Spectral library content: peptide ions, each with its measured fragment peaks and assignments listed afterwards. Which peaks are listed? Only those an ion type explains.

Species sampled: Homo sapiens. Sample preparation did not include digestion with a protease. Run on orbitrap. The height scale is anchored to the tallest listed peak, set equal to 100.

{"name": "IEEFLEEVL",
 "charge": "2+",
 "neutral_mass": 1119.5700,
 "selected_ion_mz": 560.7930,
 "m_z": [84.045, 86.097, 120.081, 132.102, 215.139, 231.170, 243.134, 372.174, 406.160, 519.244, 604.332, 632.328, 761.372, 890.414],
 "relInt": [8, 100, 16, 66, 9, 14, 17, 17, 9, 24, 5, 11, 7, 10],
 "assignment": ["immonium E-H2O", "immonium L/I", "immonium F", "y1", "a2", "y2", "b2", "b3", "int. EEF", "b4", "a5", "b5", "b6", "b7"]}
Probability correct: 0.99